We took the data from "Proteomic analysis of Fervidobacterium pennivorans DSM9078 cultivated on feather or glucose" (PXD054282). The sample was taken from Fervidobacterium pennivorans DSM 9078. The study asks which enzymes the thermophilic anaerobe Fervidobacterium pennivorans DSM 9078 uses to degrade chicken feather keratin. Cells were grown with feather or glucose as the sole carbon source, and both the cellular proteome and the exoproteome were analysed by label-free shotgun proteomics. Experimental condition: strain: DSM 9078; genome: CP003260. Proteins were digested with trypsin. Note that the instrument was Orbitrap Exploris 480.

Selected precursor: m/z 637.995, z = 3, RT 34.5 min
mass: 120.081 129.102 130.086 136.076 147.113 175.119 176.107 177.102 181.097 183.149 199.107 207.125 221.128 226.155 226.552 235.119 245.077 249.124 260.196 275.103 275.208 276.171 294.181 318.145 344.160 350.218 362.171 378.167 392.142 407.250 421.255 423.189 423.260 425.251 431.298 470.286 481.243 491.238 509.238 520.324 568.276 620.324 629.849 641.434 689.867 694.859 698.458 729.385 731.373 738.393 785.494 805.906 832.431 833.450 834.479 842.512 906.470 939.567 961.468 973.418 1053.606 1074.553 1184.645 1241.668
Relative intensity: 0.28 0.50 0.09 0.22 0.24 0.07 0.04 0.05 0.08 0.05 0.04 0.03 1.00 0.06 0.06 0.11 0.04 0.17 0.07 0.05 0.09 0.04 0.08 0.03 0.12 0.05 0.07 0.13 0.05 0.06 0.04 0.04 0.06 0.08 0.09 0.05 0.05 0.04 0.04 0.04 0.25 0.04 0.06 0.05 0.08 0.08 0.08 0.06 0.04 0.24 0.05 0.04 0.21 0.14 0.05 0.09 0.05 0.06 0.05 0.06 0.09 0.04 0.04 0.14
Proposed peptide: TFSTPHGMGGPGSGPIGVKK - 0.99
Modifications: none; Matched intensity: 62%; Bond coverage: 14 of 19; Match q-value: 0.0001; Measured neutral mass: 1910.963 Da; Order not fixed by the main ion series: T1-F2, S3-T4, P15-I16, G17-V18
Ions assigned:
- 147.113: y1+
- 275.208: y2+
- 431.298: y4+
- 641.434: y6+
- 698.458: y7+
- 785.494: y8+
- 842.512: y9+
- 939.567: y10+
- 470.286: y10++
- 1053.606: y12+
- 1184.645: y13+
- 1241.668: y14+
- 689.867: y15++
- 738.393: y16++
- 832.431: y18++
- 249.124: b2+
- 973.418: b10+
- 129.102: y1-H2O+
- 130.086: y1-NH3+
- 729.385: y16-H2O++
- 318.145: b3-H2O+
- 221.128: a2+
- 181.097: int TP-H2O
- 199.107: int TP
- 207.125: int PH-CO
- 235.119: int PH
- 120.081: imm(F)